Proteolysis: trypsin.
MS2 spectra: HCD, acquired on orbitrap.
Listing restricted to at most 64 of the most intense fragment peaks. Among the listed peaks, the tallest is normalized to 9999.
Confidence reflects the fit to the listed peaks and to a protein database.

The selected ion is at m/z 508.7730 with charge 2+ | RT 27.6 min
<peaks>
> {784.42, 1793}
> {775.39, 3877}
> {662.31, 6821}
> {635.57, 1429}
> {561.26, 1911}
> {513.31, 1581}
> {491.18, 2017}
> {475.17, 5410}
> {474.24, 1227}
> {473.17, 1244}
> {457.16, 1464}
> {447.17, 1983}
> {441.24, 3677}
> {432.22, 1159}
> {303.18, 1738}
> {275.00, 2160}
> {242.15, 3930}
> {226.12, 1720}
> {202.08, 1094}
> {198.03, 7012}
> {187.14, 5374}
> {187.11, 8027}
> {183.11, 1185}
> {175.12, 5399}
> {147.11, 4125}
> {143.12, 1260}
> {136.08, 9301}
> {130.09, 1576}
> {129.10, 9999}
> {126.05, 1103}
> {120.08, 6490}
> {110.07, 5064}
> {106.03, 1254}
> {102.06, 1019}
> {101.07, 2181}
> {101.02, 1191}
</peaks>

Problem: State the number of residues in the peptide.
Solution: Residue count: 9.

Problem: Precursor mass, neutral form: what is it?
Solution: Using (m/z − 1.00728) × 2, the mass is 1015.531 Da.

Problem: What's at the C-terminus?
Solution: Arginine (R)

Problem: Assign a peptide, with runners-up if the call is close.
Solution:
- AGLLTEEQR [0.99]

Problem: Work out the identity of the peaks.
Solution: 175.12 -> y1, 303.18 -> y2, 432.22 -> y3, 561.26 -> y4, 662.31 -> y5, 775.39 -> y6, 242.15 -> b3, 101.07 -> a2, 102.06 -> immonium E

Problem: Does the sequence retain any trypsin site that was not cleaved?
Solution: Count: 0.